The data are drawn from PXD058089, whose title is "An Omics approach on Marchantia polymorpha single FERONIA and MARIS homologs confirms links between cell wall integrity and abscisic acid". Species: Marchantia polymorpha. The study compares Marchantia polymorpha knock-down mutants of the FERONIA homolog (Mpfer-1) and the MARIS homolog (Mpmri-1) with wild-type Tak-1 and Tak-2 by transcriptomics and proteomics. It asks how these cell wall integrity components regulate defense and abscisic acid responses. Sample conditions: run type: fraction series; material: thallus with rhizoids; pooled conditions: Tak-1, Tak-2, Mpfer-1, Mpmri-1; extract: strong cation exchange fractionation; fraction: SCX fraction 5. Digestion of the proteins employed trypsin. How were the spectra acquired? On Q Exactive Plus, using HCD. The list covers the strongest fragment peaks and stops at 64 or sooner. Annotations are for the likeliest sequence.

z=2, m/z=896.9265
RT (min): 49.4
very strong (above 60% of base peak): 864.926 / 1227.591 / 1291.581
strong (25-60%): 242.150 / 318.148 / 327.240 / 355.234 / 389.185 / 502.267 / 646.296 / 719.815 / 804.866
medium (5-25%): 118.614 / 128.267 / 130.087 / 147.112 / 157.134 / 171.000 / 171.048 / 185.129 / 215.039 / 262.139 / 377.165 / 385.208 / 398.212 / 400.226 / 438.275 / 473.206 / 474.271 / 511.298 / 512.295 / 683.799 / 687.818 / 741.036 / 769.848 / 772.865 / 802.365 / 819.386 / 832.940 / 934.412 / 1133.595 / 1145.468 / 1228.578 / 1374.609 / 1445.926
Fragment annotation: 130.087 [y1-NH3], 147.112 [y1], 157.134 [a2], 185.129 [b2], 242.150 [b3], 262.139 [y2], 318.148 [internal GLM(ox)], 327.240 [a4], 355.234 [b4], 377.165 [y3], 438.275 [b5-CH4SO], 473.206 [internal PM(ox)ID], 502.267 [b5], 646.296 [y11++], 687.818 [y12-CH4SO++], 719.815 [y12++], 772.865 [y14-CH4SO++], 802.365 [y7-NH3], 804.866 [y14++], 819.386 [y7], 864.926 [p-CH4SO++], 934.412 [y8], 1227.591 [y11-CH4SO], 1291.581 [y11]
Putative IDs:
  AIGLM(ox)PM(ox)IDQGEKDDK (prob. 99%)
Mods: oxidation on M5 and oxidation on M7
Formula: C74H125N19O28S2
Backbone bonds with an ion: 9 of 15
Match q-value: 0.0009
Order not fixed by the main ion series: A1-I2, P6-I8, Q10-K13